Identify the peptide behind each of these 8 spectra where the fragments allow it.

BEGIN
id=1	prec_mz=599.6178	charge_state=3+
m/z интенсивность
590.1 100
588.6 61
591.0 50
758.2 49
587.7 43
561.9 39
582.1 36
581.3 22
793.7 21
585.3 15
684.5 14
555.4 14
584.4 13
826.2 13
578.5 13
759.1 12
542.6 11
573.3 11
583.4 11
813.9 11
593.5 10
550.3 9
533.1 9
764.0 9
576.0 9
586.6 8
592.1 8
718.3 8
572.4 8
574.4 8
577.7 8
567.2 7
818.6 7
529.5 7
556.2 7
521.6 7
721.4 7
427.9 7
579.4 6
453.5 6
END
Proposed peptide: NPAFHGW[Trp->Kynurenin]EVHEQVDK (0.65); or something else (0.35)
Marked peaks: b(10)²⁺ = 590.1; y(12)²⁺ = 758.2; y(9)²⁺ = 587.7; y(14)³⁺ = 561.9; b(10)-H2O²⁺ = 581.3; y(13)²⁺ = 793.7; y(11)²⁺ = 684.5; b(14)²⁺ = 826.2; b(5)-NH3 = 550.3; b(5) = 567.2; y(7)²⁺ = 427.9

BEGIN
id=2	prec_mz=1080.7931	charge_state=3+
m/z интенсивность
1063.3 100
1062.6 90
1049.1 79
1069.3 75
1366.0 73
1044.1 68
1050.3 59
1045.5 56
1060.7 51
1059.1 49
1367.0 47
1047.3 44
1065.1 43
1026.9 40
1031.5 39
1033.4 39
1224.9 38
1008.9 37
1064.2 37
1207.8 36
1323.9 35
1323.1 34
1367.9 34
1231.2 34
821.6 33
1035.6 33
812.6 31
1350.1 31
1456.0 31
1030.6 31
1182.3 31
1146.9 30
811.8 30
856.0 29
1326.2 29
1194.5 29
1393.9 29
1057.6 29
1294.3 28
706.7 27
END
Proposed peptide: unassigned

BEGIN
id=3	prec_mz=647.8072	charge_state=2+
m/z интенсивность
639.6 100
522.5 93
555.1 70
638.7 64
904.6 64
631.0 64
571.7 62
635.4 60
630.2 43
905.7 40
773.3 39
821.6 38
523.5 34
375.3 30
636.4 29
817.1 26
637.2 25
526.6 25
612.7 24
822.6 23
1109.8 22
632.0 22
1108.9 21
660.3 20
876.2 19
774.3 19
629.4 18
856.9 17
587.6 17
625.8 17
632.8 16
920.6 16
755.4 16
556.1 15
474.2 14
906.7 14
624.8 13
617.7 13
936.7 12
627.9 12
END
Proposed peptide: ADN[Deamidated]GDWIFSLR (0.95)
Modifications: deamidation on N3
From protein: MSP domain-containing protein (SELMODRAFT_271653, D8SK45)
Position in protein: 148-158
Order not shown by the fragments: A1-D2, N3-G4, S9-R11
Marked peaks: y(4) = 522.5; y(9)²⁺ = 555.1; precursor-H2O²⁺ = 638.7; y(5) = 635.4; b(7) = 773.3; y(6) = 821.6; y(4) 13C = 523.5; y(3) = 375.3; y(5) 13C = 636.4; y(6) 13C = 822.6; b(6) = 660.3; b(7) 13C = 774.3; b(8) = 920.6; b(7)-H2O = 755.4; b(5) = 474.2; y(7) = 936.7

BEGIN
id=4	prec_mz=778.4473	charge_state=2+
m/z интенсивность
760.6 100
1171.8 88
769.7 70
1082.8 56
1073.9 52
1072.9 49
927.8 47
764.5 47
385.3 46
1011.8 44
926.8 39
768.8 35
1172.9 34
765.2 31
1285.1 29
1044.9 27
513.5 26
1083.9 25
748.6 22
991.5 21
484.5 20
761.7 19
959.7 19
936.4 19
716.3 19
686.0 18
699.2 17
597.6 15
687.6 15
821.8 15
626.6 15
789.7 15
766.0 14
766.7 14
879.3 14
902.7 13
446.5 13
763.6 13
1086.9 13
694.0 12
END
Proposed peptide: LAW[Trp->Kynurenin]VAGDELLVLPR (0.85); or something else (0.15)
Modifications: oxidation to kynurenine on W3
Order not shown by the fragments: L1-V4, G6-L9, L12-R14
Marked peaks: b(11) = 1171.8; precursor-H2O²⁺ = 769.7; y(10) = 1082.8; y(3) = 385.3; y(9) = 1011.8; b(11) 13C = 1172.9; y(10) 13C = 1083.9; y(4) = 484.5; b(9) = 959.7; y(5) = 597.6; a(4) = 446.5

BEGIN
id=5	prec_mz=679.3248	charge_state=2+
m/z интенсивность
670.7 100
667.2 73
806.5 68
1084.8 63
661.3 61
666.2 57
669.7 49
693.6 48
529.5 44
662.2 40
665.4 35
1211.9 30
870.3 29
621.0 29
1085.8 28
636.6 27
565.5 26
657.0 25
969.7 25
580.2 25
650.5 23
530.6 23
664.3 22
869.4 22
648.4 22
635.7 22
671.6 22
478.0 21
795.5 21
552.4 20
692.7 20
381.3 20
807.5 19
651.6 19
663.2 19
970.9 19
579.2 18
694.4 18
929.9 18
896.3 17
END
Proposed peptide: WSDYIQDW[Trp->Kynurenin]IK (0.85); or something else (0.15)
Modifications: oxidation to kynurenine on W8
Order not shown by the fragments: W1-S2, D7-I9
Marked peaks: precursor-H2O²⁺ = 670.7; y(6) = 806.5; y(8) = 1084.8; y(5) = 693.6; b(5) = 665.4; b(9) = 1211.9; y(8) 13C = 1085.8; y(4) = 565.5; y(7) = 969.7; b(4) = 552.4; y(6) 13C = 807.5; y(7) 13C = 970.9; y(5) 13C = 694.4

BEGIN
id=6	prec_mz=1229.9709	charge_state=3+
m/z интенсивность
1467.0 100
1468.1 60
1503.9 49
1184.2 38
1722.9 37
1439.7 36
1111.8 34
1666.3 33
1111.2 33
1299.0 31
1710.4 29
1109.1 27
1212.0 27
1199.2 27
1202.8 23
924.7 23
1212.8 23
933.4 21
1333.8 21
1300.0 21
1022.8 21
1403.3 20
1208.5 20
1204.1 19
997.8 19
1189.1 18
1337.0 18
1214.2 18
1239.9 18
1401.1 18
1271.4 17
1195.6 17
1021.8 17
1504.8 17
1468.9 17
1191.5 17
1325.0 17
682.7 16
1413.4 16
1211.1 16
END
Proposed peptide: KEPLVVEEPAEVTASDAVLDQPASTLDAEPVELPK picked at isotope +1 (0.50); or KEPLVVEEPAEVTASDAVLDQ[Deamidated]PASTLDAEPVELPK (0.20); or something else (0.30)
Marked peaks under the best match: y(14) = 1467.0; y(14) 13C = 1468.1; y(23)²⁺ = 1184.2; b(32)²⁺ = 1666.3; b(21)²⁺ = 1111.2; y(12) = 1299.0; b(8) = 924.7; b(18)²⁺ = 933.4; y(26)²⁺ = 1333.8; y(12) 13C = 1300.0; b(27)²⁺ = 1403.3; y(9) = 997.8; b(26)-H2O²⁺ = 1337.0; b(23)²⁺ = 1195.6; b(9) = 1021.8; y(26)-H2O²⁺ = 1325.0; y(6) = 682.7

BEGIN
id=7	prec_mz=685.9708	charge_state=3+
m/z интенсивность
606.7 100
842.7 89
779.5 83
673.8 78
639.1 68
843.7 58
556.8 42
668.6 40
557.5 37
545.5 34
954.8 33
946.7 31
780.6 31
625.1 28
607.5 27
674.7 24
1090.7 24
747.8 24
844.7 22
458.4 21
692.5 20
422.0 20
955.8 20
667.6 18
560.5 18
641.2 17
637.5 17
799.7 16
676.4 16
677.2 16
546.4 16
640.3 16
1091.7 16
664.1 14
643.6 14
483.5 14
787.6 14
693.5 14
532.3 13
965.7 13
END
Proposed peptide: EMDHWIDYWSFSPDVK picked at isotope +1 (0.80); or something else (0.20)
Marked peaks: y(7) = 779.5; b(9)²⁺ = 639.1; y(5) = 545.5; b(15)²⁺ or y(15)-H2O²⁺ = 954.8; y(7) 13C = 780.6; b(8) = 1090.7; y(4) = 458.4; y(6) = 692.5; b(12)²⁺ = 799.7; y(5) 13C = 546.4; b(8) 13C = 1091.7; y(8)²⁺ = 483.5; y(8) = 965.7

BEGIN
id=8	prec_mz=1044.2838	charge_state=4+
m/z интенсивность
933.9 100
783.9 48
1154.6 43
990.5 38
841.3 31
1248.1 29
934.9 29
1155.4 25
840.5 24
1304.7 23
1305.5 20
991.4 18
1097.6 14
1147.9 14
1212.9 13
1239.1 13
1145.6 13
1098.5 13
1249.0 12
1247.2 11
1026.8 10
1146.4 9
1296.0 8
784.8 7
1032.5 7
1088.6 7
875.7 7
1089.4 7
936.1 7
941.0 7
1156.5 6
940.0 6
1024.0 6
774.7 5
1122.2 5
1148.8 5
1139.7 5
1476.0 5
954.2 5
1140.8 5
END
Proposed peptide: RPASNM[Oxidation]DPYVVTSMIAETTILWNPPTETENVVKPIN[Deamidated]K picked at isotope +1 (0.30); or RPASNM[Oxidation]DPYVVTSMIAETTILWNPPTETEN[Deamidated]VVKPINK picked at isotope +1 (0.25); or RPASNMDPYVVTSM[Oxidation]IAETTILWNPPTETENVVKPINK picked at isotope +2 (0.15); or RPASNM[Oxidation]DPYVVTSMIAETTILWNPPTETENVVKPINK picked at isotope +2 (0.10); or something else (0.20)
Marked peaks under the best match: y(16)²⁺ = 933.9; b(21)²⁺ = 1154.6; b(18)²⁺ = 990.5; y(15)²⁺ = 841.3; y(22)²⁺ = 1248.1; y(19)²⁺ or b(20)²⁺ = 1097.6; y(20)²⁺ = 1147.9; y(21)²⁺ = 1212.9; b(21)-NH3²⁺ or b(21)-H2O²⁺ = 1145.6; b(22)²⁺ = 1247.2; b(16)²⁺ = 875.7; b(17)²⁺ = 940.0

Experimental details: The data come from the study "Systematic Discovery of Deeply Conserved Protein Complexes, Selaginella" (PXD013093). Species: Selaginella moellendorffii. The peptides come from proteins digested with trypsin. Acquired on Orbitrap Fusion Lumos. Fragment tolerance: 0.5 m/z.